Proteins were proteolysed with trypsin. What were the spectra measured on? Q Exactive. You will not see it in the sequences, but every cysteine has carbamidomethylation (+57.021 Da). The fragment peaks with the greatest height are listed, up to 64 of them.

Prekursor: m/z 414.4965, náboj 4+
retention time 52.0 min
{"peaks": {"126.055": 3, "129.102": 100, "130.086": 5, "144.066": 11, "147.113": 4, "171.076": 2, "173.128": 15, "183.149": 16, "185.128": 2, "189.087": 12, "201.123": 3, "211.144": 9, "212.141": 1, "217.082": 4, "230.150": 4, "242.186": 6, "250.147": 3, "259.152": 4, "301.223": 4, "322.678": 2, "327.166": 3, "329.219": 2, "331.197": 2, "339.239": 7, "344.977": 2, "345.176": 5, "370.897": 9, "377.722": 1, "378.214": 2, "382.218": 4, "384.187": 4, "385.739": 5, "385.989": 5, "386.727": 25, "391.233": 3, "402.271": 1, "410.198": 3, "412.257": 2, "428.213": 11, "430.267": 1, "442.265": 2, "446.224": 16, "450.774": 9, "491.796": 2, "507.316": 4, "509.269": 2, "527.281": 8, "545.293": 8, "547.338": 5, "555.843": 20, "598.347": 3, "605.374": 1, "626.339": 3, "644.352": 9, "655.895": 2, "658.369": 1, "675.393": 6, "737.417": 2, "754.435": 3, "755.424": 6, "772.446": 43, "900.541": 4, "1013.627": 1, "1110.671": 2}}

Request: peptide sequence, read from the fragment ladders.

From precursor m/z 414.4965 and charge 4+, the neutral mass comes to 1653.957 Da.

y series, reading in from the C-terminus, initial value water plus a proton (19.018):
y1 147.113: +128.095 = K
y3 391.233: +244.120 = a gap consistent with F + P, or L/I + M
y4 547.338: +156.105 = R
y5 675.393: +128.055 = Q
y6 772.446: +97.053 = P
y7 900.541: +128.095 = K
y8 1013.627: +113.086 = L/I
y9 1110.671: +97.044 = P
Mass difference, last y ion to MH+: 544.29 = a gap, not read here

Reading from the N-terminal end, the b series starts at a proton (1.007):
b2 217.082: +216.075 = a gap consistent with D + T, or E + S
b3 345.176: +128.094 = K
b4 446.224: +101.048 = T
b5 545.293: +99.069 = V
b7 755.424: +210.131 = a gap consistent with L/I + P

Together the steps give <216.075>KTVPLKPQR<244.120>K, with each open stretch written as its mass. Each L may be isoleucine.

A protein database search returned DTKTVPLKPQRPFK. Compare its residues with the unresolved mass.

Gap 216.075 -> DT (216.075)
Gap 244.120 -> PF (244.121)
Total: 1653.957 Da calculated, 1653.957 Da from the precursor.

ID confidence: firm
Marked peaks:
ion	m/z
y1	147.113
y3	391.233
y4	547.338
y5	675.393
y6	772.446
y6++	386.727
y7	900.541
y7++	450.774
y8	1013.627
y8++	507.316
y9	1110.671
y9++	555.843
y9+++	370.897
y10++	605.374
y11++	655.895
y13++++	385.739
b2	217.082
b3	345.176
b4	446.224
b5	545.293
b7	755.424
b7++	378.214
b8++	442.265
y1-H2O	129.102
y1-NH3	130.086
y5-NH3	658.369
b3-H2O	327.166
b4-H2O	428.213
b5-H2O	527.281
b7-H2O	737.417
a2	189.087
int TV-CO	173.128
int PL-CO	183.149
int TV	201.123
int PL	211.144
int TK-H2O	212.141
int TK	230.150
int LK	242.186
int KTV	329.219
int TKT	331.197
int PLK	339.239
int PQR	382.218
int TKTV	430.267
int PQRPF	626.339
y13++++ isotope	385.989